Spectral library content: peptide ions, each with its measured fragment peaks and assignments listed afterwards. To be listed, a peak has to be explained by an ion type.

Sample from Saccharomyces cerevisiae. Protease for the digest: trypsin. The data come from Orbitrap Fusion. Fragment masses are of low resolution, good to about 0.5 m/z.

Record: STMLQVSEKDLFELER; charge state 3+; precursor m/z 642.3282
302.09  6 b3-H2O | 304.20  10 y2 | 347.29  13 y5++ | 417.22  33 y3 | 418.22  9 y3 isotope | 543.20  14 b5-H2O | 546.31  52 y4 | 547.28  19 y4 isotope | 560.48  45 b10++ | 616.91  62 b11++ |
633.53  46 y10++ | 683.14  16 y11++ | 690.53  21 b12++ | 693.36  100 y5 | 694.37  43 y5 isotope | 747.00  16 y12++ | 755.05  25 b13++ | 803.73  23 y13++ | 806.50  11 y6 | 811.65  7 b14++ |
869.16  50 y14++ | 921.63  8 y7 | 1119.57  23 b10 | 1120.61  13 b10 isotope | 1232.61  11 b11 | 1233.71  7 b11 isotope
Assignment confidence: firm, 99%